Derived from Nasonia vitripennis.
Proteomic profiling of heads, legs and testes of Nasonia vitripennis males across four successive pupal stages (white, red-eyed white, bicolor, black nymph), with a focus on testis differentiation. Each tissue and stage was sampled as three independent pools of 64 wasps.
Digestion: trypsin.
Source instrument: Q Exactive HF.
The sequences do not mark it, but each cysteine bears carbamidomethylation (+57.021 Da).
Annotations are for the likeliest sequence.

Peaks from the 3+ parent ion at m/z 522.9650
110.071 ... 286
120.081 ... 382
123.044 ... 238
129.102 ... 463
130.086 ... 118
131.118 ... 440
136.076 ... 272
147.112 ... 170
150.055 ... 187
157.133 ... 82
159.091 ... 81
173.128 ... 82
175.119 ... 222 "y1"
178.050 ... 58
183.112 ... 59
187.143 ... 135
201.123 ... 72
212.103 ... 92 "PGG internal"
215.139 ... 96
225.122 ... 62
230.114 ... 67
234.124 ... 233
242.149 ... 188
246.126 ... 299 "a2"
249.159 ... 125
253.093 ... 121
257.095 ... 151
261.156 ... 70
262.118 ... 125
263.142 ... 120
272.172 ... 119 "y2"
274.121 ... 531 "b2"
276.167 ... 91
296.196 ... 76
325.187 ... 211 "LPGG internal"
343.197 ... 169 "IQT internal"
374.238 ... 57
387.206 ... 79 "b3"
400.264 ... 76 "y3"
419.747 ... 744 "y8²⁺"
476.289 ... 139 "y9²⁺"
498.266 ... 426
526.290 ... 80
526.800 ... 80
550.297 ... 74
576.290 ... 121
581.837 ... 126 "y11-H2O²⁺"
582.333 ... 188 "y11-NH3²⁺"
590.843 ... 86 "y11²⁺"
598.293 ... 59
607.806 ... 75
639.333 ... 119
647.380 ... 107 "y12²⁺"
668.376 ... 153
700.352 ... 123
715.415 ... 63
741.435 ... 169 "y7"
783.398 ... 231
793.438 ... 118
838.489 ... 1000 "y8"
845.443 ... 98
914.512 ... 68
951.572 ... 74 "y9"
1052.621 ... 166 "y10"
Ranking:
1. LCIQTLPGGQVKPR	0.99
PTMs: only the fixed ones; Elemental formula: C68H119N21O19S; Monoisotopic mass: 1565.8712 Da; Precursor error: +1.3 ppm; Backbone bonds with an ion: 9 of 13; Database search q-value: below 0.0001